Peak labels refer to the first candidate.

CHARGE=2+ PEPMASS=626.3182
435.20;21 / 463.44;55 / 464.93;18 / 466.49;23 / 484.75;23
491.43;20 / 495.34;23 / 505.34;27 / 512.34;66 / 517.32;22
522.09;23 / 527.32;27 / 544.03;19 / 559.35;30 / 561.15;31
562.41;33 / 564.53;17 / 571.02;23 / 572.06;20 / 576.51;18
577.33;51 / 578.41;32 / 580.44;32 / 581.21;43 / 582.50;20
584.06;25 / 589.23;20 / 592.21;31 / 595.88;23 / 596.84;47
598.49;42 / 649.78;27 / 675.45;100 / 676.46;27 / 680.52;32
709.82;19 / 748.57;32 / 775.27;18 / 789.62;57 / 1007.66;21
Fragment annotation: 578.41 is y5, 675.45 is y6 +P, 789.62 is y7 +N, 577.33 is b5, 1007.66 is b9, 559.35 is b5-H2O, 435.20 is a4, 676.46 is y6 isotope
Best hit: GYIENPTTMLL
Assignment confidence: high, 95%
Other contenders: none
Mods: none
Chemical formula: C56H90N12O18S
Calculated monoisotopic mass: 1250.6217 Da
Precursor error: +0.1 ppm
Share of listed intensity explained: 27%
Neutral mass: 1250.622 Da

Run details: Organisms in this study: Triticum aestivum and [Pennisetum] glaucum subsp. monodii. Recorded for this sample: extract: total protein, SDS-PAGE pre-fractionated, in-gel tryptic digest. The peptides result from digestion with trypsin. Spectra were recorded on LTQ Orbitrap Elite using CID fragmentation. Fragment masses are of low resolution, good to about 0.5 m/z.